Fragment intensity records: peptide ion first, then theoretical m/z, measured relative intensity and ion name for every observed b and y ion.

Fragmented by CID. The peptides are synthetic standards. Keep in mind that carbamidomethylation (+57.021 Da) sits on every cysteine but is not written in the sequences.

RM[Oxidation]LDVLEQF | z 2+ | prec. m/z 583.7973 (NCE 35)
501.26[100] = b8^2+
437.23[93] = b7^2+
744.41[73] = b6
873.45[73] = b7
631.32[39] = b5
294.14[29] = y2
423.19[19] = y3
1001.51[17] = b8
536.27[15] = y4
372.71[10] = b6^2+
532.25[5] = b4
417.23[4] = b3
635.34[4] = y5
166.09[2] = y1
750.37[2] = y6

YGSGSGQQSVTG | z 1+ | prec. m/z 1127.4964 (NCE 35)
951.42[100] = b10
1052.46[50] = b11
765.32[40] = b8
907.41[21] = y10
619.30[19] = y6
852.35[19] = b9
637.26[12] = b7
820.38[12] = y9
491.25[8] = y5
676.33[4] = y7
964.43[4] = y11
763.36[2] = y8

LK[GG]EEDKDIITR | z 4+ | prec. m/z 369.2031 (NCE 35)
543.28[100] = b8^2+
276.17[66] = y2
454.24[62] = y10^3+
389.25[20] = y3
559.79[19] = y9^2+
486.74[14] = b7^2+
430.75[12] = y7^2+
495.27[10] = y8^2+
178.62[8] = b2^2+
356.23[6] = b2
195.13[5] = y3^2+
243.14[5] = b3^2+
307.66[4] = b4^2+
400.22[4] = b9^3+
599.82[4] = b9^2+
324.83[3] = b7^3+
175.12[2] = y1
429.22[2] = b6^2+
485.27[1] = b3
502.33[1] = y4

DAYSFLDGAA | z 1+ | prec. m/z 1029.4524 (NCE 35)
940.40[100] = b9
812.35[9] = b7
697.32[7] = b6
869.37[7] = b8
680.33[3] = y7
914.43[3] = y9
584.24[2] = b5
593.29[2] = y6
843.39[2] = y8
446.22[1] = y5

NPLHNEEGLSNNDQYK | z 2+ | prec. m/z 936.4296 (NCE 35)
774.34[100] = y13^2+
1410.61[65] = y12
868.38[52] = y7
1547.67[51] = y13
879.41[48] = y15^2+
1038.49[46] = y9
830.88[43] = y14^2+
1004.48[37] = b9
834.37[29] = b7
1167.53[28] = y10
781.35[22] = y6
1434.62[22] = b13
705.33[19] = b6
1296.57[19] = y11
438.23[17] = y3
462.25[16] = b4
1091.51[14] = b10
863.38[10] = b15^2+
576.29[9] = b5
667.30[9] = y5
553.26[8] = y4
891.40[8] = b8
1205.55[8] = b11
325.19[7] = b3
981.46[7] = y8
1319.60[6] = b12
1562.68[5] = b14
660.30[4] = b12^2+
310.18[3] = y2
603.28[2] = b11^2+
1660.76[2] = y14
1757.81[2] = y15
584.27[1] = y10^2+
648.79[1] = y11^2+
1725.75[1] = b15

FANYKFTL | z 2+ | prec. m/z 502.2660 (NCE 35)
785.42[100] = y6
219.11[39] = b2
872.43[38] = b7
671.38[26] = y5
436.72[16] = b7^2+
771.38[13] = b6
508.31[12] = y4
856.46[12] = y7
333.16[11] = b3
428.73[10] = y7^2+
393.21[9] = y6^2+
233.15[8] = y2
624.31[5] = b5
380.22[4] = y3
496.22[2] = b4

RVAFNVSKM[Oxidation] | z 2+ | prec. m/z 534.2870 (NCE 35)
774.43[100] = b7
687.39[80] = b6
902.52[65] = b8
381.18[22] = y3
588.33[22] = b5
166.05[15] = y1
294.15[15] = y2
474.28[11] = b4
480.25[7] = y4
327.21[4] = b3
387.72[4] = b7^2+
451.76[4] = b8^2+
594.29[4] = y5
741.36[2] = y6